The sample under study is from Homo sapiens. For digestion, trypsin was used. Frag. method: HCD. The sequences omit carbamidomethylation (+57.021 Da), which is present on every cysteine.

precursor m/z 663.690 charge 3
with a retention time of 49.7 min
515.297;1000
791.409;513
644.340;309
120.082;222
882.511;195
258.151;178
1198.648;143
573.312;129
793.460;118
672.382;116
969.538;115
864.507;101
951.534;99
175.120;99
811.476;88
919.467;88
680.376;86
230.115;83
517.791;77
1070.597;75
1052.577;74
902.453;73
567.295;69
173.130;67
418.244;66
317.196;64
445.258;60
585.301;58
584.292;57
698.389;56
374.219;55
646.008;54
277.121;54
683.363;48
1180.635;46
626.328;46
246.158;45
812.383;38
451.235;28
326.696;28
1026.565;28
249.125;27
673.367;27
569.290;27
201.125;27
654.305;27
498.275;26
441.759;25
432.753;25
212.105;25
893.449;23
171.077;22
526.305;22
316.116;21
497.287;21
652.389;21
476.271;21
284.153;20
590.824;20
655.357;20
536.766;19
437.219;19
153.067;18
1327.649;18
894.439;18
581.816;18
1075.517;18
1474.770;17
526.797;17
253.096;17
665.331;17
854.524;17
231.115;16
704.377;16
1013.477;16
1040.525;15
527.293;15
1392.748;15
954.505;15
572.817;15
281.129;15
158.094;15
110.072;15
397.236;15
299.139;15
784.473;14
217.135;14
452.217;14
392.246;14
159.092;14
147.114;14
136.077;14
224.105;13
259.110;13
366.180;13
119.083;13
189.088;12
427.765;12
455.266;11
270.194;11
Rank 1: EGELRILASTQFEPTAAR (99%)
Formula: C86H141N25O29 | Matched intensity: 77% | Bonds covered: 14 of 17 | Protein match: Endoplasmic reticulum aminopeptidase 1 (ERAP1, Q9NZ08) | Order not shown by the fragments: E1-E3, L4-R5
Marked peaks: y1 175.120 | y2 246.158 | y3 317.196 | y4 418.244 | y5 515.297 | y5²⁺ 258.151 | y6 644.340 | y7 791.409 | y8 919.467 | b3 316.116 | b5 585.301 | b6 698.389 | b7 811.476 | b8 882.511 | b8²⁺ 441.759 | b9 969.538 | b10 1070.597 | b11 1198.648 | b12²⁺ 673.367 | b13 1474.770 | y1-NH3 158.094 | y5-H2O 497.287 | y5-NH3 498.275 | y6-H2O 626.328 | y8-NH3 902.453 | y8-H2O²⁺ 451.235 | b5-H2O 567.295 | b5-H2O²⁺ 284.153 | b6-H2O 680.376 | b7-H2O 793.460 | b7-H2O²⁺ 397.236 | b8-H2O 864.507 | b8-H2O²⁺ 432.753 | b9-H2O 951.534 | b9-H2O²⁺ 476.271 | b10-H2O 1052.577 | b10-H2O²⁺ 526.797 | b10-NH3²⁺ 527.293 | b11-H2O 1180.635 | b11-H2O²⁺ 590.824 | internal-ST-H2O 171.077 | internal-ST 189.088 | internal-TQ-H2O 212.105 | internal-TQ 230.115 | internal-FE-CO 249.125 | internal-FE-H2O 259.110 | internal-LR 270.194 | internal-FE 277.121 | immonium F 120.082 | internal-TQ+i 231.115